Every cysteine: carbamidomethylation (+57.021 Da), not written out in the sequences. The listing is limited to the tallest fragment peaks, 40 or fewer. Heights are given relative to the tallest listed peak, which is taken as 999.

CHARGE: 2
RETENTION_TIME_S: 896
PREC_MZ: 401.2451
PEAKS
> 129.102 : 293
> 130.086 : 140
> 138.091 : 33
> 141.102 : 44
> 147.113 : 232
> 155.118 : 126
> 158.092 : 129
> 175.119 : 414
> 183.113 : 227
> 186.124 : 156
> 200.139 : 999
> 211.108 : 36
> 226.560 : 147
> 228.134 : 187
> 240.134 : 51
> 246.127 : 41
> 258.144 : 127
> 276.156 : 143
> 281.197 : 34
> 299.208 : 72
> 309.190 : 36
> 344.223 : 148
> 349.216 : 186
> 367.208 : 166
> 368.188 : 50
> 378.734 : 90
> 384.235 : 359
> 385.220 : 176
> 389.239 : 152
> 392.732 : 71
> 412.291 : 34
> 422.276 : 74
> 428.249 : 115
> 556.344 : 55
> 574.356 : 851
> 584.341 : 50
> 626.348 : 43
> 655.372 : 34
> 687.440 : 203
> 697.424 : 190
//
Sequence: NLGKIEK
Certainty: 0.98
Error: +0.1 ppm
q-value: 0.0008
Measured neutral mass: 800.476 Da
Residues whose order the peaks leave open: G3-K4
Marked peaks: 200.139 -> a2+, 574.356 -> y5+, 129.102 -> y1-H2O+, 147.113 -> y1+, 687.440 -> y6+, 228.134 -> b2+, 186.124 -> GK internal, 389.239 -> y3+, 344.223 -> y6++, 276.156 -> y2+, 130.086 -> y1-NH3+, 258.144 -> y2-H2O+, 428.249 -> GKIE internal, 299.208 -> LGK internal, 392.732 -> precursor-NH3++, 556.344 -> y5-H2O+, 211.108 -> b2-NH3+, 655.372 -> b6+, 412.291 -> LGKI internal

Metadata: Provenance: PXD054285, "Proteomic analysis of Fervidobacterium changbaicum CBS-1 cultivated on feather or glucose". Species: Fervidobacterium changbaicum. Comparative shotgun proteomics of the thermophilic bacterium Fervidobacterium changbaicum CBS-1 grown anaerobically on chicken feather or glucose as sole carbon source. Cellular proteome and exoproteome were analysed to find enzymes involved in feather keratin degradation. The sample: strain: CBS-1; genome: CP026721. The sample was digested using trypsin. Run on Orbitrap Exploris 480.